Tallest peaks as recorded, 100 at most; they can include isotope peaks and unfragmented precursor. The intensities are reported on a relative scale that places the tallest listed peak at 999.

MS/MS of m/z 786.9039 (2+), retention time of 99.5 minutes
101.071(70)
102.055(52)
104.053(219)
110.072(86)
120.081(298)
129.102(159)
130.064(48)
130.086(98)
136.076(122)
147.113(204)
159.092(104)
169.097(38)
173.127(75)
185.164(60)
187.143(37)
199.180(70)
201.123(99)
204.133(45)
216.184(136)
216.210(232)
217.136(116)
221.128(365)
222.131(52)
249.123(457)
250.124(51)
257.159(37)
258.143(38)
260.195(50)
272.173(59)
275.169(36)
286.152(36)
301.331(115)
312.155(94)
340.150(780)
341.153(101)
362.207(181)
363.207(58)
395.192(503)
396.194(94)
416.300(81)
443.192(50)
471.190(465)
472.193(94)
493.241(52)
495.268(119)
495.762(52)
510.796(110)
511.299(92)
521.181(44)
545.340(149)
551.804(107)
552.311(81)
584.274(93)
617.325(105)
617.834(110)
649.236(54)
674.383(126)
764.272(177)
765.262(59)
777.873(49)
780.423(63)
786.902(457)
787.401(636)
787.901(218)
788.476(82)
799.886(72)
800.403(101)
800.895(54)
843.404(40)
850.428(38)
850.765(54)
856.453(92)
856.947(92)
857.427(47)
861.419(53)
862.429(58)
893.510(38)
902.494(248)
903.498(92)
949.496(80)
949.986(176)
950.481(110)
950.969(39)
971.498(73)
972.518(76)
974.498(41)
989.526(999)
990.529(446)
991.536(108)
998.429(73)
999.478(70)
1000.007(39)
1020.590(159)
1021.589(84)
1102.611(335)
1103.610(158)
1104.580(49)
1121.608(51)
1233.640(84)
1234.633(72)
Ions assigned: 147.113 (y1) | 260.195 (y2) | 416.300 (y3) | 545.340 (y4) | 674.383 (y5) | 902.494 (y7) | 989.526 (y8) | 495.268 (y8++) | 1102.611 (y9) | 551.804 (y9++) | 1233.640 (y10) | 617.325 (y10++) | 340.150 (b3) | 471.190 (b4) | 584.274 (b5) | 129.102 (y1-H2O) | 130.086 (y1-NH3) | 312.155 (a3) | 786.902 (p++) | 173.127 (internal-IS-CO) | 201.123 (internal-IS) | 286.152 (internal-ER) | 101.071 (immonium Q) | 102.055 (immonium E) | 104.053 (immonium M) | 341.153 (b3 isotope) | 472.193 (b4 isotope) | 787.401 (p++ isotope) | 787.901 (p++ 2nd isotope) | 903.498 (y7 isotope) | 990.529 (y8 isotope) | 991.536 (y8 2nd isotope) | 1103.610 (y9 isotope) | 1234.633 (y10 isotope)
Candidate: [Gln->pyro-Glu]-QEVMISDLEERLK (99%)
Mods: cyclisation to pyroglutamate on the N-terminus | Elemental formula: C67H113N17O24S | Calculated monoisotopic mass: 1571.7865 Da | Error: +4.3 ppm | Matched intensity: 53% | Bonds covered: 9 of 12 | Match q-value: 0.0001 | Source protein: Myosin-10 (Myh10, Q61879) | Location: 1032-1044 | Species: Mus musculus

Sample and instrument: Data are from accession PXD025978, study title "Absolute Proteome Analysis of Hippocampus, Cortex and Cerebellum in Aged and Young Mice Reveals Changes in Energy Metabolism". The biological material was derived from Mus musculus. Digested with trypsin. For these measurements the instrument was Q Exactive HF and fragmentation was done by HCD.